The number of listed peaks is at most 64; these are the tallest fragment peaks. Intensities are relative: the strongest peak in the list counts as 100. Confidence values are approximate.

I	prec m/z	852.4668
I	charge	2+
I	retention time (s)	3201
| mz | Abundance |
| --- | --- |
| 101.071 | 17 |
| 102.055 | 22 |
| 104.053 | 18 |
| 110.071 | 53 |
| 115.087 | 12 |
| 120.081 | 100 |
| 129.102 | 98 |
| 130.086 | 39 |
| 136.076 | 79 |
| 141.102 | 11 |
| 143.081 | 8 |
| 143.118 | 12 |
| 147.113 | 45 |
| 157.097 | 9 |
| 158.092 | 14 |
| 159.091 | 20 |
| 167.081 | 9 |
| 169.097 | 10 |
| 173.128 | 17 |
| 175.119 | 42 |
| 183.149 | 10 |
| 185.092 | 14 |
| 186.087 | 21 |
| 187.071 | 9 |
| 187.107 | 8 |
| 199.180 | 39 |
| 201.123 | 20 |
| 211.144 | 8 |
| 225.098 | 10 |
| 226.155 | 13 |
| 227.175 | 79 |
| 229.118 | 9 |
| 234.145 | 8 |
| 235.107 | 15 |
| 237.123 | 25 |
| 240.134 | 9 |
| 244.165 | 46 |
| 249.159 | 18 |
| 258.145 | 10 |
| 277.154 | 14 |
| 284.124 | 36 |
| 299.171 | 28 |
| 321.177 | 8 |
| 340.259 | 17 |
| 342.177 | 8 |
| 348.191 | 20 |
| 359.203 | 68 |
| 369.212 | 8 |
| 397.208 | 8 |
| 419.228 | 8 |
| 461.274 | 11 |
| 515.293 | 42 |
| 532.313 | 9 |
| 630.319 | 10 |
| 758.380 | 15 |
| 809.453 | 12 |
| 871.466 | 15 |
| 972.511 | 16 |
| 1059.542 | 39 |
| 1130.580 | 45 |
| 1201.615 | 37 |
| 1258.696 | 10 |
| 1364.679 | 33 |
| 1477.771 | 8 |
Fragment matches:
ion	m/z
y1	175.119
y3	359.203
y5	515.293
y6	630.319
y7	758.380
y8	871.466
y9	972.511
y10	1059.542
y11	1130.580
y12	1201.615
y13	1364.679
y14	1477.771
b2	227.175
b3	340.259
y1-NH3	158.092
y3-NH3	342.177
a2	199.180
int. IYA	348.191
int. IYAA	419.228
int. LIYA	461.274
Imm-Q	101.071
Imm-Y	136.076
Candidates, best first:
- LLIYAASTLQS[Formyl]GVPSR: 90%
PTMs: formylation on S11
Calculated monoisotopic mass: 1702.9254 Da
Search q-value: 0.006
Neutral mass: 1702.919 Da

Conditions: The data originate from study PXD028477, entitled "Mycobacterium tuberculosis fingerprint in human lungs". The study covers Homo sapiens and Mycobacterium tuberculosis H37Rv. Sample details: material: exhaled breath condensate; extract: total protein, trypsin digest. enzyme=trypsin. The experiment used Q Exactive HF-X as its mass spectrometer.